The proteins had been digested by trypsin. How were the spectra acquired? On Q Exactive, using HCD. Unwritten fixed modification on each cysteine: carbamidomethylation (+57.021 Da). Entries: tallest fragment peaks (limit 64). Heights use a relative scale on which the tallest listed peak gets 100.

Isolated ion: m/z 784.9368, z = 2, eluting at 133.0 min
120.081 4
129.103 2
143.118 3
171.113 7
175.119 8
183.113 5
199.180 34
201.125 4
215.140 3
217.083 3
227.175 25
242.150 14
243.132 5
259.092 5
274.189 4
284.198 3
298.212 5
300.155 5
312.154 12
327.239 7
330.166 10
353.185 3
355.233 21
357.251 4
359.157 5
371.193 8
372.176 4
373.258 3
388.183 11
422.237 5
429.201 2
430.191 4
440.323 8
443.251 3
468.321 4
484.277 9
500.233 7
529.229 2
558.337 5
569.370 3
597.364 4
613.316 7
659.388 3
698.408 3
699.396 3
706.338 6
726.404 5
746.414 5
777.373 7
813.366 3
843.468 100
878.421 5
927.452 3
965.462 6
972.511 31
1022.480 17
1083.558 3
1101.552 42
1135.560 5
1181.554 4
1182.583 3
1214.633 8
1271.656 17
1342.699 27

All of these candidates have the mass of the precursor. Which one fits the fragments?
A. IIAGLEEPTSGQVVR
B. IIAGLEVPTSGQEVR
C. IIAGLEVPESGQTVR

The answer is A.

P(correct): 99%
Annotation: y(8) 843.468; y(10) 1101.552; a(2) 199.180; y(9) 972.511; y(13) 1342.699; b(2) 227.175; b(4) 355.233; y(12) 1271.656; IAG internal 242.150; y(1) 175.119; y(11) 1214.633; a(5) 440.323; AGLE internal 371.193; a(4) 327.239; GL internal 171.113; LE internal 243.132; y(5) 558.337; y(7) 746.414; y(8)^2+ 422.237; b(7) 726.404; EE internal 259.092; b(3) 298.212; GLE internal 300.155; b(6) 597.364; b(5) 468.321; LEE internal 372.176; y(2) 274.189; GL-CO internal 143.118; LE-CO internal 215.140; y(3) 373.258; a(7) 698.408; GLEE internal 429.201